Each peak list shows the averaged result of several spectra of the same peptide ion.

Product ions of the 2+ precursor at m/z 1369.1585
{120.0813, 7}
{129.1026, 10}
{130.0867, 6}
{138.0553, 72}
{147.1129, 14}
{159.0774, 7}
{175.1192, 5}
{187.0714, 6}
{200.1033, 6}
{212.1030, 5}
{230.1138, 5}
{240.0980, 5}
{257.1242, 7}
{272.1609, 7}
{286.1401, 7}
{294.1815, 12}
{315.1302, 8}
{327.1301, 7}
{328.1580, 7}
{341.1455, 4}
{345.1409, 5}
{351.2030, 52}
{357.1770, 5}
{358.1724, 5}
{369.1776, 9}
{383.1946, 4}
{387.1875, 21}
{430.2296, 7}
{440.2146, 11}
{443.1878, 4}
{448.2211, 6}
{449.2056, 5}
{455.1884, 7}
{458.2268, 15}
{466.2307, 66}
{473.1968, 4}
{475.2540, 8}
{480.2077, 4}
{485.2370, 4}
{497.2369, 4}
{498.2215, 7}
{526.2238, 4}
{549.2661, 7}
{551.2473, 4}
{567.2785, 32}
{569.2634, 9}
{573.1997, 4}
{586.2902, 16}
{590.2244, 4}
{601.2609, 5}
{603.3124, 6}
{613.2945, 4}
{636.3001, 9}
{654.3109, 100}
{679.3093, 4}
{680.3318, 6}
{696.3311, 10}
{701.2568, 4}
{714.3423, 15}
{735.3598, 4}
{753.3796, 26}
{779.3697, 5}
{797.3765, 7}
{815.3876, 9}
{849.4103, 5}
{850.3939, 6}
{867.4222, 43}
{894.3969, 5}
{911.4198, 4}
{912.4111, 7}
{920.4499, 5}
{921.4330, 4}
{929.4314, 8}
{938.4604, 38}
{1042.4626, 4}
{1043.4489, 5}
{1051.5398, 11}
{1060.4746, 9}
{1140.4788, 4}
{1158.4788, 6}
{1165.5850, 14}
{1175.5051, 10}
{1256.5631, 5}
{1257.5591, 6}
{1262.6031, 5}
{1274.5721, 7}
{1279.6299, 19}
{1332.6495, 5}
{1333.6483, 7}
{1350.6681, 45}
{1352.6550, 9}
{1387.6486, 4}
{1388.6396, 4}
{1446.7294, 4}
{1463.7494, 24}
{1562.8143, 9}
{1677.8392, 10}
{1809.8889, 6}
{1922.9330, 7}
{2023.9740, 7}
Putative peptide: TGLDAQQTNMDVIANNLANVSTN(+0.98)GFK - 0.99
Elemental formula: C114H185N33O43S
Theoretical neutral mass: 2736.3025 Da
Intensity explained: 81%
Bonds covered: 24 of 25
Order not shown by the fragments: T1-G2
What each peak is: 120.0813 = F immonium, 129.1026 = y1-H2O, 130.0867 = y1-NH3, 147.1129 = y1, 159.0774 = b2, 187.0714 = int(DA), 200.1033 = int(AQ), 212.1030 = int(QT-H2O), 230.1138 = int(QT), 257.1242 = int(QQ), 272.1609 = b3, 286.1401 = int(GLD), 294.1815 = y2, 315.1302 = int(DAQ), 328.1580 = int(AQQ), 351.2030 = y3, 357.1770 = int(GLDA), 358.1724 = int(QQT), 369.1776 = b4-H2O, 387.1875 = b4, 430.2296 = a5, 440.2146 = b5-H2O, 443.1878 = int(DAQQ), 448.2211 = y4-H2O, 449.2056 = y4-NH3, 458.2268 = b5, 466.2307 = y4, 549.2661 = y5-H2O, 567.2785 = y5, 569.2634 = b6-NH3, 586.2902 = b6, 636.3001 = y6-H2O, 654.3109 = y6, 696.3311 = b7-H2O, 714.3423 = b7, 753.3796 = y7, 797.3765 = b8-H2O, 815.3876 = b8, 849.4103 = y8-H2O, 850.3939 = y8-NH3, 867.4222 = y8, 911.4198 = b9-H2O, 912.4111 = b9-NH3, 920.4499 = y9-H2O, 921.4330 = y9-NH3, 929.4314 = b9, 938.4604 = y9, 1042.4626 = b10-H2O, 1043.4489 = b10-NH3, 1051.5398 = y10, 1060.4746 = b10, 1158.4788 = b11-NH3, 1165.5850 = y11, 1175.5051 = b11, 1256.5631 = b12-H2O, 1257.5591 = b12-H2O isotope, 1262.6031 = y12-NH3, 1274.5721 = b12, 1279.6299 = y12, 1332.6495 = y13-H2O, 1333.6483 = y13-NH3, 1350.6681 = y13, 1387.6486 = b13, 1388.6396 = b13 isotope, 1446.7294 = y14-NH3, 1463.7494 = y14, 1562.8143 = y15, 1677.8392 = y16, 1922.9330 = y18, 2023.9740 = y19

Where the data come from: This one is from Escherichia coli. Fragmentation technique: HCD.